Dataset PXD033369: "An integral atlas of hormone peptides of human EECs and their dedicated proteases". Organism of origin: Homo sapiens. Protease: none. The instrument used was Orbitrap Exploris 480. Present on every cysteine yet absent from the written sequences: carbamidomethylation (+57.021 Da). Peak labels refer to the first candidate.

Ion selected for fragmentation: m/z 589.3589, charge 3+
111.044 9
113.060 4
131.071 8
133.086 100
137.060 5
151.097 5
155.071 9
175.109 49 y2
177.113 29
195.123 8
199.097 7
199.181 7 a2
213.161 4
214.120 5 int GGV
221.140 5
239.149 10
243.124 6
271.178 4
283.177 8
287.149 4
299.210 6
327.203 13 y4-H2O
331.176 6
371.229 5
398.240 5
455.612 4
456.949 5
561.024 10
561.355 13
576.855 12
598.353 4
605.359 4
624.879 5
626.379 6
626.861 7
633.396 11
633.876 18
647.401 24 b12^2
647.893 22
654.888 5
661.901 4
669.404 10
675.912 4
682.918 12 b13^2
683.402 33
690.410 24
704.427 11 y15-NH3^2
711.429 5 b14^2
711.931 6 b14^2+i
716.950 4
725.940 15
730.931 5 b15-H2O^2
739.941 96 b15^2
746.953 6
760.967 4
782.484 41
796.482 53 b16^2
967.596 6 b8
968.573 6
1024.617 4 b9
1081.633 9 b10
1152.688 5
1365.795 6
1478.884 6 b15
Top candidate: LLDRKEVLGGVIAGGLVG, fairly high
Molecular formula: C79H140N22O23
Mass error: +4.9 ppm
Cleavages seen: 8 of 17
Protein: Syndecan-1 (SDC1, P18827)
Precursor neutral mass: 1765.055 Da
Stretches of unproven order: L1-L8, V11-I12, V17-G18